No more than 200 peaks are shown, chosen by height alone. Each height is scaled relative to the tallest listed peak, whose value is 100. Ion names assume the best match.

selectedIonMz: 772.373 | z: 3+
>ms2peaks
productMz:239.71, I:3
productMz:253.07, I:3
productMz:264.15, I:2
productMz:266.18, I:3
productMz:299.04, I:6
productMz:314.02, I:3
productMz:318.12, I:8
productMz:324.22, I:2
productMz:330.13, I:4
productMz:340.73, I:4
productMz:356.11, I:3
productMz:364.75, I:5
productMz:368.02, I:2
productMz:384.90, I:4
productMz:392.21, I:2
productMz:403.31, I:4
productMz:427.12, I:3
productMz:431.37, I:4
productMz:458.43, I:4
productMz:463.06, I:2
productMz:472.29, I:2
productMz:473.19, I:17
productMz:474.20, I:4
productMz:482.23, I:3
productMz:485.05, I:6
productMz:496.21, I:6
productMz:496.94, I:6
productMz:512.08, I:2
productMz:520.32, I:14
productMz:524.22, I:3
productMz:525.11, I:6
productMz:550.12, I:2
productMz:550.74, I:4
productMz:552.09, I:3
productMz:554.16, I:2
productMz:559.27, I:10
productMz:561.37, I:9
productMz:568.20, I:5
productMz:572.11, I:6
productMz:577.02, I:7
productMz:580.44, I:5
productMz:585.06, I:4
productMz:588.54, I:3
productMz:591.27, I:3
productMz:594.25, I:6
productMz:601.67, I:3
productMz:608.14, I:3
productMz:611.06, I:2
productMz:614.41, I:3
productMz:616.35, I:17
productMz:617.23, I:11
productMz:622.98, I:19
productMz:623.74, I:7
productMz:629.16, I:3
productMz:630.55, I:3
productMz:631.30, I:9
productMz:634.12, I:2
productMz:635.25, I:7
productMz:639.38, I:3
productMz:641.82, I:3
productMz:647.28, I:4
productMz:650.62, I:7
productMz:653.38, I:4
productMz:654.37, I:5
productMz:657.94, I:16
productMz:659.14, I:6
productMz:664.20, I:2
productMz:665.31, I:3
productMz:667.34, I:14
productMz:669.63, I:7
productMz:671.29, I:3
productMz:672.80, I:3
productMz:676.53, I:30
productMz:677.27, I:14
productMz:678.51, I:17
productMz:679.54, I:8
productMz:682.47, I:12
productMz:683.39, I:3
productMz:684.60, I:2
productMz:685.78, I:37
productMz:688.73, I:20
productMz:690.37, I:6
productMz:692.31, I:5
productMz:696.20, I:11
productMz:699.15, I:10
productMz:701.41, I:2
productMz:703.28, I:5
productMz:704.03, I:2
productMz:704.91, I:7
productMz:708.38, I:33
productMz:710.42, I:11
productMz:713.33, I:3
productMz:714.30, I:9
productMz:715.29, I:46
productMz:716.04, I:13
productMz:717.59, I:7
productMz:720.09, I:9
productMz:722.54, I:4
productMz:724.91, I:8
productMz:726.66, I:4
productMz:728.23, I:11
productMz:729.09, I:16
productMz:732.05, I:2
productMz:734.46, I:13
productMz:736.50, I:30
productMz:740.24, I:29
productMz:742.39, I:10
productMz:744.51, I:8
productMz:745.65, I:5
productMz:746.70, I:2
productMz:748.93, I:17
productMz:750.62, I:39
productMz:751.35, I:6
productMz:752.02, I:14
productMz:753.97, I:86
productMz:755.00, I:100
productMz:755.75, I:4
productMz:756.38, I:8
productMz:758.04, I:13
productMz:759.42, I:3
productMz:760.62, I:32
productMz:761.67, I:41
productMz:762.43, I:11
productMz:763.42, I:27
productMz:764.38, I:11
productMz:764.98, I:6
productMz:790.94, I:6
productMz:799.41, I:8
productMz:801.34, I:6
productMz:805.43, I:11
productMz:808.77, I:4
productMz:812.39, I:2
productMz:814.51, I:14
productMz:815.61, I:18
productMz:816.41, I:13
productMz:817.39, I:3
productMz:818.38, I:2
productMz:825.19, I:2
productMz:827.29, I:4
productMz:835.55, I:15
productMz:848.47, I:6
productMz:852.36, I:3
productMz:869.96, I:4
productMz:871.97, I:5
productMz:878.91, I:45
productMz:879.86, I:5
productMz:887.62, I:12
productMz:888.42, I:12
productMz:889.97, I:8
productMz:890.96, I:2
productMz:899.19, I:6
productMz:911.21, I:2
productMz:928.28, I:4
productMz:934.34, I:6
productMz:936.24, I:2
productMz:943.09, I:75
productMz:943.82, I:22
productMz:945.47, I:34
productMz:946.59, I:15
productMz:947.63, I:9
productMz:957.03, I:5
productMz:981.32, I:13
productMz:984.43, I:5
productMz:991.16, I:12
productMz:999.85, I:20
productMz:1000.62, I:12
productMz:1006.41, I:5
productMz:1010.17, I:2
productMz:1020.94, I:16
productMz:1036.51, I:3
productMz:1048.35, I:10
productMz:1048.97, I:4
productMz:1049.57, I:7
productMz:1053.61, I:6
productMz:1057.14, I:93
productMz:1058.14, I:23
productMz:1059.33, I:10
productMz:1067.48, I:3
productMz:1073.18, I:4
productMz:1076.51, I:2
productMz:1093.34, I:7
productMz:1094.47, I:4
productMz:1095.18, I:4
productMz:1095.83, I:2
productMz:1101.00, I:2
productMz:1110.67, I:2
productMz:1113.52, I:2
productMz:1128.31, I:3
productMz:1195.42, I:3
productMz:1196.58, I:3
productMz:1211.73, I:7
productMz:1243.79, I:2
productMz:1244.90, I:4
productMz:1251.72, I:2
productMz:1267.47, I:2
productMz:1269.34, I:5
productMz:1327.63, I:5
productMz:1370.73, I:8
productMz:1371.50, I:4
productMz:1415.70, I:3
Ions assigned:
m/z 848.47: y7+
m/z 945.47: y8+ +P
m/z 473.19: y8++
m/z 715.29: y12++
m/z 750.62: y13++ +A
m/z 814.51: y14++ +Q
m/z 878.91: y15++ +E
m/z 943.09: y16++ +Q
m/z 999.85: y17++ +L
m/z 1057.14: y18++ +D
m/z 318.12: b3+ +TTD
m/z 559.27: b5+ +LQ
m/z 984.43: b9+
m/z 1113.52: b10+ +E
m/z 1370.73: b12+ +KE
m/z 685.78: b12++
m/z 734.46: b13++ +P
m/z 835.55: b15++ +TT
m/z 1020.94: b18++ +QDQ
m/z 946.59: y8+ iso1
Proposed peptide: TTDLQEQAPEKEPTTQDQQK - 0.99
Modifications: none
Chemical formula: C95H155N27O40
Intensity explained: 26%
Source protein: Uncharacterized protein (KP509_34G055000, A0A8T2QK62)
Location: 7294-7313
Residues the ladder does not order: K11-E12, Q16-Q18, Q19-K20

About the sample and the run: The biological source of the sample is Ceratopteris richardii. Recorded for this sample: run type: fraction series; material: frond extract; extract: native extract, size exclusion chromatography. The proteins had been digested by trypsin. The mass spectrometer was Orbitrap Fusion. MS2 resolution: low (0.5 m/z tolerance).